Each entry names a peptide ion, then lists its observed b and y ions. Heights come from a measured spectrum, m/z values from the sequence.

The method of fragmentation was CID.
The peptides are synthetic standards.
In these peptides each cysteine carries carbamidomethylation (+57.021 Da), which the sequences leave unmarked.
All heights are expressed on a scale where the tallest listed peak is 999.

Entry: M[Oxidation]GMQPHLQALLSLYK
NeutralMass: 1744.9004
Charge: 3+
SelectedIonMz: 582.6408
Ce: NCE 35
mzs: [205.064, 212.134, 255.650, 310.176, 312.192, 336.105, 349.641, 404.252, 406.183, 423.260, 464.163, 468.282, 470.212, 505.731, 510.292, 524.824, 593.353, 618.815, 623.376, 641.880, 662.331, 698.275, 705.909, 718.873, 736.460, 771.429, 799.940, 800.405, 807.497, 811.359, 935.556, 939.418, 1010.455, 1048.640, 1123.539, 1185.699, 1236.623, 1282.752, 1410.810, 1436.739]
intensities: [99, 2, 7, 60, 21, 240, 54, 8, 43, 43, 166, 47, 89, 54, 166, 81, 244, 26, 207, 999, 42, 490, 514, 22, 142, 540, 819, 819, 238, 21, 166, 7, 11, 105, 6, 12, 1, 23, 1, 1]
ann: ["b2", "y3++", "y4++", "y2", "y5++", "b3", "b6++", "y7++", "b7++", "y3", "b4", "y8++", "b8++", "b9++", "y4", "y9++", "y10++", "b11++", "y5", "y11++", "b12++", "b6", "y12++", "b13++", "y6", "y13++", "y14++", "b14++", "y7", "b7", "y8", "b8", "b9", "y9", "b10", "y10", "b11", "y11", "y12", "b13"]

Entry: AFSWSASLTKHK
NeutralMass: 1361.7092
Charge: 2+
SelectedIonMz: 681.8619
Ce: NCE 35
mzs: [219.113, 284.172, 306.145, 357.219, 412.267, 436.253, 492.224, 513.314, 529.293, 540.280, 572.809, 579.256, 608.809, 626.398, 646.343, 650.293, 713.430, 737.325, 784.468, 850.409, 871.500, 951.457, 1057.579, 1079.552, 1144.611, 1216.611, 1291.679]
intensities: [58, 242, 111, 33, 102, 36, 22, 235, 274, 24, 999, 54, 202, 178, 161, 178, 400, 21, 426, 46, 902, 70, 217, 122, 272, 41, 1]
ann: ["b2", "y2", "b3", "y6++", "y3", "y8++", "b4", "y4", "y9++", "b10++", "y10++", "b5", "b11++", "y5", "y11++", "b6", "y6", "b7", "y7", "b8", "y8", "b9", "y9", "b10", "y10", "b11", "y11"]

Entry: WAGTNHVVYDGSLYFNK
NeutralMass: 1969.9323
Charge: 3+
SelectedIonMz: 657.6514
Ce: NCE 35
mzs: [258.124, 261.156, 286.147, 315.145, 334.151, 383.685, 386.205, 408.224, 416.193, 433.219, 472.230, 514.751, 530.236, 553.761, 571.287, 572.265, 600.775, 603.295, 667.295, 684.372, 700.833, 721.359, 766.363, 771.404, 782.365, 828.425, 828.904, 855.899, 857.415, 865.432, 892.934, 912.921, 943.452, 1028.495, 1106.515, 1143.522, 1200.543, 1205.584, 1287.575, 1304.652, 1400.659, 1555.754]
intensities: [62, 11, 7, 12, 13, 47, 9, 6, 12, 57, 36, 46, 26, 94, 19, 155, 96, 25, 23, 12, 35, 22, 35, 34, 13, 44, 44, 25, 999, 64, 311, 42, 133, 19, 184, 5, 6, 100, 1, 7, 1, 1]
ann: ["b2", "y2", "y4++", "b3", "b6++", "b7++", "y6++", "y3", "b4", "b8++", "y8++", "b9++", "b5", "y9++", "y4", "b10++", "b11++", "y10++", "b6", "y5", "b13++", "y12++", "b7", "y6", "b14++", "y7", "y14++", "b15++", "y15++", "b8", "y16++", "b16++", "y8", "b9", "y9", "b10", "b11", "y10", "b12", "y11", "b13", "y13"]

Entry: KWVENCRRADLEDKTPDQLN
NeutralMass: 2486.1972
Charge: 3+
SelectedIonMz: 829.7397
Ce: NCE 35
mzs: [246.145, 272.150, 315.182, 329.171, 374.203, 408.217, 409.187, 414.250, 487.237, 489.230, 530.251, 543.293, 565.288, 586.283, 600.806, 644.307, 658.320, 687.331, 714.862, 815.426, 835.926, 836.897, 900.944, 915.942, 930.453, 951.468, 972.963, 973.467, 999.994, 1037.484, 1057.508, 1059.495, 1087.019, 1121.537, 1129.568, 1172.579, 1178.079, 1180.058, 1200.605, 1287.606, 1315.632, 1358.643, 1428.716, 1672.786]
intensities: [5, 3, 6, 4, 29, 20, 20, 11, 11, 9, 6, 31, 33, 152, 37, 26, 748, 55, 125, 190, 4, 999, 336, 16, 69, 128, 49, 68, 82, 23, 817, 34, 65, 154, 60, 213, 85, 64, 4, 7, 28, 16, 2, 7]
ann: ["y2", "b4++", "b2", "b5++", "y3", "y7++", "b6++", "b3", "b7++", "y4", "y9++", "b4", "b8++", "y5", "b9++", "y11++", "b10++", "y6", "b11++", "y7", "y14++", "b13++", "b14++", "y15++", "y8", "b15++", "y16++", "b7", "b16++", "y17++", "b17++", "y9", "y18++", "b18++", "b8", "y10", "b19++", "y19++", "b9", "y11", "b10", "y12", "b11", "b13"]

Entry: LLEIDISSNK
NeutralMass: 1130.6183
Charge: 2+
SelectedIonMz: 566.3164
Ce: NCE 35
mzs: [227.175, 261.156, 332.169, 348.188, 356.218, 435.220, 453.232, 469.302, 548.304, 584.329, 663.331, 697.413, 776.415, 784.445, 871.477, 905.457, 985.520, 1018.542]
intensities: [240, 25, 1, 86, 169, 207, 47, 97, 369, 79, 290, 140, 383, 58, 56, 999, 47, 44]
ann: ["b2", "y2", "y6++", "y3", "b3", "y4", "y8++", "b4", "y5", "b5", "y6", "b6", "y7", "b7", "b8", "y8", "b9", "y9"]

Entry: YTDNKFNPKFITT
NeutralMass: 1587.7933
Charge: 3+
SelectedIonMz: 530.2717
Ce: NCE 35
mzs: [221.113, 265.118, 305.184, 311.645, 334.197, 353.710, 380.145, 385.179, 442.201, 481.266, 490.727, 494.188, 548.313, 554.775, 605.335, 609.361, 622.283, 662.848, 684.851, 706.413, 713.372, 735.375, 769.352, 820.456, 883.394, 967.525, 980.447, 1108.542, 1209.663, 1255.611]
intensities: [24, 61, 1, 5, 2, 28, 9, 7, 62, 88, 136, 23, 6, 9, 43, 6, 9, 430, 200, 62, 147, 999, 17, 11, 52, 2, 5, 2, 1, 1]
ann: ["y2", "b2", "y5++", "b5++", "y3", "y6++", "b3", "b6++", "b7++", "y4", "b8++", "b4", "y9++", "b9++", "y10++", "y5", "b5", "y11++", "b11++", "y6", "y12++", "b12++", "b6", "y7", "b7", "y8", "b8", "b9", "y10", "b10"]

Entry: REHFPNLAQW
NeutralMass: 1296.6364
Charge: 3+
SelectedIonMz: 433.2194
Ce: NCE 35
mzs: [205.097, 212.109, 285.643, 286.151, 333.156, 334.169, 391.191, 404.193, 423.210, 447.733, 483.251, 517.277, 547.281, 570.278, 571.275, 631.320, 667.331, 728.373, 781.374, 875.441, 894.458, 965.495]
intensities: [116, 1, 2, 2, 11, 3, 17, 2, 5, 26, 152, 1, 999, 5, 2, 1, 1, 1, 1, 1, 1, 2]
ann: ["y1", "b3++", "b4++", "b2", "y2", "b5++", "b6++", "y3", "b3", "b7++", "b8++", "y4", "b9++", "b4", "y9++", "y5", "b5", "y6", "b6", "y7", "b7", "b8"]

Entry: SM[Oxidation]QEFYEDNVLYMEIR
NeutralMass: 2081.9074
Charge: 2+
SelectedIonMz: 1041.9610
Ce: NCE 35
mzs: [363.133, 417.246, 492.176, 519.276, 548.286, 639.244, 641.311, 711.349, 722.842, 796.377, 802.308, 824.433, 860.898, 923.502, 924.927, 931.350, 998.445, 1037.545, 1046.377, 1152.572, 1160.420, 1259.489, 1281.614, 1372.573, 1444.678, 1535.636, 1591.746, 1666.676, 1720.789, 1795.719, 1848.847, 1908.803]
intensities: [29, 280, 120, 9, 641, 116, 30, 999, 45, 52, 170, 943, 32, 182, 215, 149, 155, 15, 19, 349, 57, 442, 614, 428, 596, 310, 352, 184, 75, 100, 36, 124]
ann: ["b3", "y3", "b4", "y8++", "y4", "b5", "y10++", "y5", "y11++", "y12++", "b6", "y6", "y13++", "y7", "y14++", "b7", "y15++", "y8", "b8", "y9", "b9", "b10", "y10", "b11", "y11", "b12", "y12", "b13", "y13", "b14", "y14", "b15"]

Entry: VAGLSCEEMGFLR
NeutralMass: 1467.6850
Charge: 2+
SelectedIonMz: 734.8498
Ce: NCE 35
mzs: [228.134, 288.203, 341.218, 428.250, 435.271, 492.293, 521.228, 564.744, 588.281, 621.286, 623.333, 649.797, 685.316, 717.324, 752.376, 846.366, 881.419, 977.407, 1034.428, 1041.449, 1128.481, 1181.497, 1241.565, 1294.581, 1298.587, 1369.624]
intensities: [49, 121, 103, 18, 129, 322, 26, 124, 28, 56, 232, 417, 181, 123, 190, 107, 208, 144, 55, 397, 999, 141, 50, 83, 124, 6]
ann: ["b3", "y2", "b4", "b5", "y3", "y4", "y8++", "y9++", "b6", "y10++", "y5", "y11++", "y12++", "b7", "y6", "b8", "y7", "b9", "b10", "y8", "y9", "b11", "y10", "b12", "y11", "y12"]

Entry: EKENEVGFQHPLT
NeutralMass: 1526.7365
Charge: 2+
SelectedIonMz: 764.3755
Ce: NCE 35
mzs: [233.150, 258.145, 330.202, 365.174, 387.187, 400.208, 467.219, 467.261, 501.230, 514.264, 531.249, 571.285, 595.320, 599.778, 630.273, 635.807, 648.304, 699.854, 704.846, 729.341, 742.388, 786.363, 799.410, 898.478, 933.431, 1027.521, 1061.490, 1141.564, 1198.549, 1270.606, 1295.601, 1408.686]
intensities: [8, 22, 280, 6, 70, 9, 139, 139, 27, 34, 12, 10, 179, 64, 86, 53, 102, 125, 664, 232, 232, 74, 999, 460, 74, 113, 129, 183, 473, 200, 2, 1]
ann: ["y2", "b2", "y3", "b6++", "b3", "y7++", "b8++", "y4", "b4", "y9++", "b9++", "y10++", "y5", "b10++", "b5", "y11++", "b11++", "y12++", "b12++", "b6", "y6", "b7", "y7", "y8", "b8", "y9", "b9", "y10", "b10", "y11", "b11", "b12"]

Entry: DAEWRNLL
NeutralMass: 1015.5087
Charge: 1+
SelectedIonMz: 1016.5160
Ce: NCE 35
mzs: [316.114, 359.229, 502.193, 515.330, 658.294, 701.409, 772.337, 830.452, 885.421, 901.489]
intensities: [4, 1, 9, 13, 70, 698, 76, 16, 149, 999]
ann: ["b3", "y3", "b4", "y4", "b5", "y5", "b6", "y6", "b7", "y7"]

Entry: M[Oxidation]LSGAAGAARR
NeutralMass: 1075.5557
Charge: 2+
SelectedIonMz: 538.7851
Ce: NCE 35
mzs: [175.119, 261.127, 301.180, 331.220, 348.159, 365.209, 402.257, 405.180, 408.725, 451.729, 465.267, 473.294, 476.217, 530.316, 547.254, 601.353, 604.276, 672.390, 675.313, 729.411, 746.350, 816.443, 902.451, 929.528]
intensities: [77, 67, 33, 88, 40, 31, 94, 21, 218, 37, 65, 72, 44, 999, 13, 102, 22, 35, 28, 41, 60, 115, 130, 22]
ann: ["y1", "b2", "y6++", "y2", "b3", "y8++", "y3", "b4", "y9++", "b10++", "y10++", "y4", "b5", "y5", "b6", "y6", "b7", "y7", "b8", "y8", "b9", "y9", "b10", "y10"]